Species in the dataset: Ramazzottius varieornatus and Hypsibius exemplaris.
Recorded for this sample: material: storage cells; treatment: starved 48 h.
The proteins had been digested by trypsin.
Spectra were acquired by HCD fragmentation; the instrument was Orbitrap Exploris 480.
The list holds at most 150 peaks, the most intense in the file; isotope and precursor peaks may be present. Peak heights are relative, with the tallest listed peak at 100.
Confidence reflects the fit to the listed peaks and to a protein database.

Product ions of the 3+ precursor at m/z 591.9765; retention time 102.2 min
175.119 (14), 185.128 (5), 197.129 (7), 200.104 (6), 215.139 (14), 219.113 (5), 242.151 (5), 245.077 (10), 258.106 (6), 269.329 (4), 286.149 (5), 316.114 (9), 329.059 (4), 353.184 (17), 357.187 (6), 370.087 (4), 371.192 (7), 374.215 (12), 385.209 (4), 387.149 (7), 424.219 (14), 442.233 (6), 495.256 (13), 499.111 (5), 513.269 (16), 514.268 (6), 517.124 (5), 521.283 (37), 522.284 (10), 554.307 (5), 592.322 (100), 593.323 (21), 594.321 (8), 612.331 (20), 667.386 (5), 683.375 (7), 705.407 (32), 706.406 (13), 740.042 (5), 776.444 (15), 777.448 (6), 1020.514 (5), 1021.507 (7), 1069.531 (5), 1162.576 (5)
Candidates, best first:
1. EIQAAVAADEAIAFAQR 0.99
Mods: none
Molecular formula: C77H124N22O26
Cleavages seen: 11 of 16
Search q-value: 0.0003
Taxon: Ramazzottius varieornatus
Labelled peaks: 521.283 y_4+, 705.407 y_6+, 612.331 b_6+, 353.184 b_3-H2O+, 513.269 b_5+, 776.444 y_7+, 215.139 a_2+, 175.119 y_1+, 424.219 b_4-H2O+, 706.406 y_6+ isotope, 495.256 b_5-H2O+, 374.215 y_3+, 245.077 internal DE, 522.284 y_4+ isotope, 316.114 internal ADE, 387.149 internal AADE, 683.375 b_7+, 371.192 b_3+, 357.187 y_3-NH3+, 777.448 y_7+ isotope, 200.104 internal QA, 442.233 b_4+, 514.268 b_5+ isotope, 185.128 internal AI, 286.149 y_2-NH3+, 1020.514 y_9+, 1069.531 b_11+, 1162.576 y_11+, 242.151 internal IQ, 219.113 internal AF, 385.209 internal EAIA